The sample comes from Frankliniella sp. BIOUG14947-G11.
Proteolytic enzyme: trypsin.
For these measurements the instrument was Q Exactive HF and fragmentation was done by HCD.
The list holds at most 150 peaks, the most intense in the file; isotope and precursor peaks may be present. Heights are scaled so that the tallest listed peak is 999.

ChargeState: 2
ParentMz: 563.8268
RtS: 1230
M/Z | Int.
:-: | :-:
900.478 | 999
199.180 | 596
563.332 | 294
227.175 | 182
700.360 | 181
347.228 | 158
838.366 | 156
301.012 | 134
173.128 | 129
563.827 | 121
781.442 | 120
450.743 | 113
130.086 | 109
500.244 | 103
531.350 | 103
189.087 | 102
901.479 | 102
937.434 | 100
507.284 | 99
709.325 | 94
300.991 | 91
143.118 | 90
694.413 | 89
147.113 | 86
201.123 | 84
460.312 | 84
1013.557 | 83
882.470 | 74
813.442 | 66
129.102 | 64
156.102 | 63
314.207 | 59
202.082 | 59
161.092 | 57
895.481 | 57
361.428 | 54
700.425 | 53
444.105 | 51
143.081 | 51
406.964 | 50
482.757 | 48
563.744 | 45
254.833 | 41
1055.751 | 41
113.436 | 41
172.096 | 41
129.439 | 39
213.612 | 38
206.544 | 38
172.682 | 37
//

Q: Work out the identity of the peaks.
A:
y7 900.48
a2 199.18
b2 227.18
y5 700.36
int(IS-CO) 173.13
p^2 563.83
y7^2 450.74
y1-NH3 130.09
y4 500.24
y7 iso1 901.48
y8^2 507.28
y1 147.11
int(IS) 201.12
y8 1013.56
y7-H2O 882.47
y6 813.44
y1-H2O 129.10
b3 314.21

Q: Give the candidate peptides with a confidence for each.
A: IISIK[Lactyl]HSEK
How sure: probable, 90%
Next best: none

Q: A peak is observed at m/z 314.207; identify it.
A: mz=314.207; ion=b3; description=the first 3 residues (IIS), charge 1+